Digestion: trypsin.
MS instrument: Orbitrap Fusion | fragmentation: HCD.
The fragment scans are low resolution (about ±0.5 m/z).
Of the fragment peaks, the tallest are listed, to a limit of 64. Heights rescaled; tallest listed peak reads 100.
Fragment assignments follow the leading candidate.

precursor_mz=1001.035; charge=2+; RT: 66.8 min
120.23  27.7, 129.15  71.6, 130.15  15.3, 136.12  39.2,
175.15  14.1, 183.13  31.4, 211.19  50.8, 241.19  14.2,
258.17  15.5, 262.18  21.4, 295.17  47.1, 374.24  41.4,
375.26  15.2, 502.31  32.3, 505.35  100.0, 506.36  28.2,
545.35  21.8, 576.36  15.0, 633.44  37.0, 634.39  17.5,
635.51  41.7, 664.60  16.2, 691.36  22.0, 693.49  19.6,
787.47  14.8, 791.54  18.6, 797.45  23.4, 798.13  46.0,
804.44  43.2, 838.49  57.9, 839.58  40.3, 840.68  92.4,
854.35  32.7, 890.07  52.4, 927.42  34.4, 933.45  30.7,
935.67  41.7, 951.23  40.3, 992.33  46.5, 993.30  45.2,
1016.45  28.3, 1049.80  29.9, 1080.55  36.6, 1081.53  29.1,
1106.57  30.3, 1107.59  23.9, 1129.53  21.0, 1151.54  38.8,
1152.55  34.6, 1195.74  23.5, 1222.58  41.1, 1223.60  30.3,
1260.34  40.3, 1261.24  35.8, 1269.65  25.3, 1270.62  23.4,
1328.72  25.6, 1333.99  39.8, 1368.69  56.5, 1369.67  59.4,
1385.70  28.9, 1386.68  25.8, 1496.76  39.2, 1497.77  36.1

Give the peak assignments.
imm. F 120.23, imm. Y 136.12, b2-NH3+ 241.19, b2+ 258.17, y2+ 295.17, y4+ 505.35, y4+ iso1 506.36, y5+ 633.44, y5+ iso1 634.39, b11++ 635.51, b6+ 691.36, b14++ 797.45, b7+ 838.49, b7+ iso1 839.58, b16++ or b8+ 935.67, prec-H2O++ 992.33, b10+ 1106.57, b10+ iso1 1107.59, b11+ 1269.65, b11+ iso1 1270.62, b12+ 1368.69, b12+ iso1 1369.67, b13+ 1496.76, b13+ iso1 1497.77

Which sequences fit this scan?
TRQFGTFPGNYVKPLYL (high)

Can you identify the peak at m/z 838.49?
That's b7+ at m/z 838.49, in other words the first 7 residues (TRQFGTF), charge 1+.

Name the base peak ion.
Ion y4+ is the peak at m/z 505.35: the last 4 residues (PLYL), charge 1+.